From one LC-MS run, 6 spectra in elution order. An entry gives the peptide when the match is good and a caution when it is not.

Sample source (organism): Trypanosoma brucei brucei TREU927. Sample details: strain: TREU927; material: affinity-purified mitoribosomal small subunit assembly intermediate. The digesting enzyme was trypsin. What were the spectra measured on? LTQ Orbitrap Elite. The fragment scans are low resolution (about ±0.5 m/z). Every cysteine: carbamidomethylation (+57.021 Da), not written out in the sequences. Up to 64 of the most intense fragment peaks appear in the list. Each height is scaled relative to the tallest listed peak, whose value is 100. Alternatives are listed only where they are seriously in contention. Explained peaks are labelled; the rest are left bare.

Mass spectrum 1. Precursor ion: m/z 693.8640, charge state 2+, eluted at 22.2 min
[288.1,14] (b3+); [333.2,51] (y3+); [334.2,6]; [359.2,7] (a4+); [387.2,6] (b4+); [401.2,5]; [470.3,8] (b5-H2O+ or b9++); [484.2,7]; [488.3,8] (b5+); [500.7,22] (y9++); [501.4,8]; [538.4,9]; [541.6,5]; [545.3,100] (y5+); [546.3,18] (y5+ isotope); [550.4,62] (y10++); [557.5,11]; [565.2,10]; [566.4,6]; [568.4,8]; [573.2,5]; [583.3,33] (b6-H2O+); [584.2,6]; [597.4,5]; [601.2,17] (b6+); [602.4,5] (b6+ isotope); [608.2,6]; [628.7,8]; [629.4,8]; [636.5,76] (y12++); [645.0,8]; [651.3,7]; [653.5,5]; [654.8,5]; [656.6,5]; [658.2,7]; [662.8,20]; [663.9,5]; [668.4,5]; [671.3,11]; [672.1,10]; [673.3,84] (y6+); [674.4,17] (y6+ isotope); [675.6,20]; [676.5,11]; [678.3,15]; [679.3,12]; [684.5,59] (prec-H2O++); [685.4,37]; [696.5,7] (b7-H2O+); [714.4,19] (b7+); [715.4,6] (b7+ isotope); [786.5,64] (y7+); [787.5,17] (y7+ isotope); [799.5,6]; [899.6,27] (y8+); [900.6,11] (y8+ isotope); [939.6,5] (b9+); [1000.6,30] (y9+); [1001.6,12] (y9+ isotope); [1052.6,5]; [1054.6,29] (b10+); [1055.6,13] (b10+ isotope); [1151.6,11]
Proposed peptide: N(deam)GDVTLLKPDGTR - 98%
Share of listed intensity explained: 72% | Source protein: Manganese/iron superoxide dismutase C-terminal domain-containing protein (Tb04.26G5.610, Q585I1)

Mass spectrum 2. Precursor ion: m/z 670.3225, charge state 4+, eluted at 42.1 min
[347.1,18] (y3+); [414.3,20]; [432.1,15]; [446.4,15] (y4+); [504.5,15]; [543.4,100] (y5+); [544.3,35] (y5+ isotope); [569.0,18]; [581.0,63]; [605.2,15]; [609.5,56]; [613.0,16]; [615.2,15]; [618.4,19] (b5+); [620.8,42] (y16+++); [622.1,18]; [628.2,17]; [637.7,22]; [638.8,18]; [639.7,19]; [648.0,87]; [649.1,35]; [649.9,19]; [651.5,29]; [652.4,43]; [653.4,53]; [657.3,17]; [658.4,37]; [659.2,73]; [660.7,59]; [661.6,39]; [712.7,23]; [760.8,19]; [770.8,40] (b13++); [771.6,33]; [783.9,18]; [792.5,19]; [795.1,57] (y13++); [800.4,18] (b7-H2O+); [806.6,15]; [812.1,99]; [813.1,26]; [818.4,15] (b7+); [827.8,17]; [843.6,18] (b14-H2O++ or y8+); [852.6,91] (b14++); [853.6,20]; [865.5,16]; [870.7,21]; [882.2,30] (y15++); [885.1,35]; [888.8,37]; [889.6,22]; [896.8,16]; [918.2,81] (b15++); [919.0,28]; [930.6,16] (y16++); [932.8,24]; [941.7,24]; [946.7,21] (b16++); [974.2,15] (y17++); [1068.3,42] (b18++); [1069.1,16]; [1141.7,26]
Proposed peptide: HVYAFISPSSHQWYMGDQPVATR selected as M+1 - 99%
Share of listed intensity explained: 33% | Source protein: ATP-dependent DNA helicase PIF5 (PIF5, Q580X6)

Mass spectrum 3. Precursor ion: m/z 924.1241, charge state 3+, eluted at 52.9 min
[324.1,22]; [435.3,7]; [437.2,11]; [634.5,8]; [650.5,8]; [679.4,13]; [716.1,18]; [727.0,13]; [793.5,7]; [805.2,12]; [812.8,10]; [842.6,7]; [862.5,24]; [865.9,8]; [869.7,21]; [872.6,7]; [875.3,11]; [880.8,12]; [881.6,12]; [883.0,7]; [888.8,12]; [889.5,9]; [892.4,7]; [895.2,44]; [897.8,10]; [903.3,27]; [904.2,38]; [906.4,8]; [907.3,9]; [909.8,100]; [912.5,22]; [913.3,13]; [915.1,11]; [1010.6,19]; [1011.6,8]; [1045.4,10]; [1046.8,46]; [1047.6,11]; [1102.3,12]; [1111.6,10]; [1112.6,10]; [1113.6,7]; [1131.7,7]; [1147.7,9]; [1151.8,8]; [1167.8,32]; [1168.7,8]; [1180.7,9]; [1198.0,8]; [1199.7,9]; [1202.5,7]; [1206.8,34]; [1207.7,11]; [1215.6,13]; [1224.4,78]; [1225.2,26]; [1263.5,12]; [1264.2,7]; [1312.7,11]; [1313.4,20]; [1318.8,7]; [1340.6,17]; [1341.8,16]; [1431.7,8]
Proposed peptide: no confident match

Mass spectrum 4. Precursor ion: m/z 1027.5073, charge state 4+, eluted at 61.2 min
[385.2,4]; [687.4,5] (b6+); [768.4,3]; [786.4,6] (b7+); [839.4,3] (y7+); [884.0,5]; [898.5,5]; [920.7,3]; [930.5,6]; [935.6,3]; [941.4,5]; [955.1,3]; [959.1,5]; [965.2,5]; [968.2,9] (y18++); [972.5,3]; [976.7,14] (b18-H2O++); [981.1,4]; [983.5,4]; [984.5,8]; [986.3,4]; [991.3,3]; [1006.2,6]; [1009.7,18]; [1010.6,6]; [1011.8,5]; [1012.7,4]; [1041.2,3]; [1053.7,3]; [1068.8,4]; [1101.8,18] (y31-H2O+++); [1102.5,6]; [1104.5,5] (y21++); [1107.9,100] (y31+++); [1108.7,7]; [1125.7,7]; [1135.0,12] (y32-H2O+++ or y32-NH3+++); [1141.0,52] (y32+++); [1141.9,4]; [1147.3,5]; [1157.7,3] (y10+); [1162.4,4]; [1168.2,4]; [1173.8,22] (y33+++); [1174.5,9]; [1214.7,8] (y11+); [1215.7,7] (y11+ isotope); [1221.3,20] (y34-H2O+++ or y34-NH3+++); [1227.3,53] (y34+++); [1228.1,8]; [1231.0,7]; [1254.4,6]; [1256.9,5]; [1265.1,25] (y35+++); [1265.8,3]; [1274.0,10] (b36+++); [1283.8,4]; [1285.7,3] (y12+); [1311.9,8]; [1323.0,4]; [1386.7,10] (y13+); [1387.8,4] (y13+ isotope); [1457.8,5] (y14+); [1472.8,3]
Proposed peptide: GEQLCVVPESHILHGEIADSVLQHATAGGNFTSYAELR selected as M+1 - 85%
Share of listed intensity explained: 64% | Source protein: SET domain-containing protein (Tb11.01.5160, Q382I1)

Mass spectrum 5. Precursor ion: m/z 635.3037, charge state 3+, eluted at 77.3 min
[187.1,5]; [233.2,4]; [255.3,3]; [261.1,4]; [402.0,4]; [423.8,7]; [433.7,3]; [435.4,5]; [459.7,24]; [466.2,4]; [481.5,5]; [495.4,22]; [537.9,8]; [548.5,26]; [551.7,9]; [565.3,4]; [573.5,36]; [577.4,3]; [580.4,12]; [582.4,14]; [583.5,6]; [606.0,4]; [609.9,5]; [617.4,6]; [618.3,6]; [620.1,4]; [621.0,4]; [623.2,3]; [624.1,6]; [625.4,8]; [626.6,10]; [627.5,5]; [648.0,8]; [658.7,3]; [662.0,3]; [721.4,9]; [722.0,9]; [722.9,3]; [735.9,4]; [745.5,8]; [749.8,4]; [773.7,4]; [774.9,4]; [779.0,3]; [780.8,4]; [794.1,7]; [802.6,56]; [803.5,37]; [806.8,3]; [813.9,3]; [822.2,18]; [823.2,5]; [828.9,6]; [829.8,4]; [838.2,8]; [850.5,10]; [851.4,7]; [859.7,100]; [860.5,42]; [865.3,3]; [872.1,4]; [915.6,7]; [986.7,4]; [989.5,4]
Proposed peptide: unknown

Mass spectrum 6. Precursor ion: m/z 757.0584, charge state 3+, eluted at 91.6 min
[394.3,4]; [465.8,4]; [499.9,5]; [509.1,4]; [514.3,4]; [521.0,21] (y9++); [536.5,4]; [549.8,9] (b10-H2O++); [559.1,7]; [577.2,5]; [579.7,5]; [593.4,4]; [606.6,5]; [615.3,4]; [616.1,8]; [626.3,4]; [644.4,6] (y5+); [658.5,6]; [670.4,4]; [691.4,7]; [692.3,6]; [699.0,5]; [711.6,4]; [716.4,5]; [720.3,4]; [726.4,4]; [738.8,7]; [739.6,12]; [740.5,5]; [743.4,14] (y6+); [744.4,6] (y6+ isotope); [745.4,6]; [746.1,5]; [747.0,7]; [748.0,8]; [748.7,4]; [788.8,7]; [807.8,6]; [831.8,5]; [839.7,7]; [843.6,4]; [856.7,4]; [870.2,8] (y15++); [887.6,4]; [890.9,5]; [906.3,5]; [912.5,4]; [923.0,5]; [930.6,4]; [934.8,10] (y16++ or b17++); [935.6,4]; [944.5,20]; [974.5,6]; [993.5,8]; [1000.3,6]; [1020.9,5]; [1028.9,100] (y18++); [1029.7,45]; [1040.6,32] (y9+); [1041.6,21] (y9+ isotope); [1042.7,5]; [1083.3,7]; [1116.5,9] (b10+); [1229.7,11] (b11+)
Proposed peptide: NVGMEYAETVLPSLVNEIIR + a sodium ion in place of a proton (+21.982 Da) (site open) - 90%
Source protein: Prohibitin (Tb10.70.2920, Q4FKP3)